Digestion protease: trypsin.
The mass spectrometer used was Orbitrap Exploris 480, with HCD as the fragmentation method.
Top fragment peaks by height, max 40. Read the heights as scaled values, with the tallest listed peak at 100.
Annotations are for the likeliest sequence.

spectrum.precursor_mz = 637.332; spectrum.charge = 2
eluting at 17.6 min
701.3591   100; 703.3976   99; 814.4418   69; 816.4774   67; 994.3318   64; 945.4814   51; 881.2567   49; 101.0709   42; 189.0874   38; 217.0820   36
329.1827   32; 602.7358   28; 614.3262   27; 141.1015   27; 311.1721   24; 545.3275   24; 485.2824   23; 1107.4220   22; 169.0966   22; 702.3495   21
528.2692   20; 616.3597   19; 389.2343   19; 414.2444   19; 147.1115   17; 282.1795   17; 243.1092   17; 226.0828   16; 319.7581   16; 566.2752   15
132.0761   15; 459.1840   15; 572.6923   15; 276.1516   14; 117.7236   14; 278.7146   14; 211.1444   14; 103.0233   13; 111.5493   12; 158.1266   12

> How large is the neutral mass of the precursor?
The m/z less the proton mass (1.00728), all multiplied by 2, is 1272.649 Da.

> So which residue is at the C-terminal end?
R (arginine).

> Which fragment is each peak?
imm Q at 101.0709 | b3-H2O at 311.1721 | b3 at 329.1827 | y4 at 414.2444 | y5 at 485.2824 | y10-H2O++ at 528.2692 | y6 at 614.3262 | y7 at 701.3591 | y8 at 814.4418 | y9 at 945.4814

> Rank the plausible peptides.
LSQMLSEAPAAR
Confidence: high

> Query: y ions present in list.
y4, y5, y6, y7, y8 and y9.

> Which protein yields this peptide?
Dihydroorotase (CPZ25_011060, A0A4P9CAL4), residues 312 to 323.

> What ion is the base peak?
The ion observed at m/z 701.3591 is y7. It represents the last 7 residues (SEAPAAR), charge 1+.